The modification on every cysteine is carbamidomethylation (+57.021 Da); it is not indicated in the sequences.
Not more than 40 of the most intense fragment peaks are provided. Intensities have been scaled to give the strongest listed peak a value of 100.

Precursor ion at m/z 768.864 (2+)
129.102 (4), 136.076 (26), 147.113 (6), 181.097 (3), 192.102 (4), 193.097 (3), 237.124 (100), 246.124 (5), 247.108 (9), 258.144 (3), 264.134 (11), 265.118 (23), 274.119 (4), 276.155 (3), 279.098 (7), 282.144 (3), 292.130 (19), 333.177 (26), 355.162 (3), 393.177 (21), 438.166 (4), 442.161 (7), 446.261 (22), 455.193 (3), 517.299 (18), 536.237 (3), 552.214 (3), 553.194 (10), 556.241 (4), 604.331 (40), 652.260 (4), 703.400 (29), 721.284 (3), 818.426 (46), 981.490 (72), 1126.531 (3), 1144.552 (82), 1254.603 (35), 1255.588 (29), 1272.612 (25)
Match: TYQYYDVSALGEK
Posterior probability: 99%
Modified residues: none | Theoretical neutral mass: 1535.7144 Da | Intensity explained: 93% | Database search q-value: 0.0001 | Protein match: Cytoplasmic aconitate hydratase (LOC113491646, A0A7E5V8A9) | Organism: Trichoplusia ni
Peak assignments:
y1 147.11
y2 276.16
y3 333.18
y4 446.26
y5 517.30
y6 604.33
y7 703.40
y8 818.43
y9 981.49
y10 1144.55
y11 1272.61
b2 265.12
b3 393.18
b4 556.24
y1-H2O 129.10
y2-H2O 258.14
y11-H2O 1254.60
y11-NH3 1255.59
b2-H2O 247.11
a2 237.12
int YQ-CO 264.13
int YD 279.10
int YQ 292.13
int YYD 442.16
int YQY 455.19
immonium Y 136.08

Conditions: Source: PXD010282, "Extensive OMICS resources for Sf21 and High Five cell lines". The study's record names Spodoptera frugiperda and Trichoplusia ni. Sample conditions: strain: High Five; material: cells; extract: tryptic peptides, high pH reversed-phase prefractionated; method: MaxQuant Andromeda peak list, HCD FTMS. The peptides come from proteins digested with trypsin. The peak lists were processed by MaxQuant, which moves fragments of known charge to their 1+ m/z.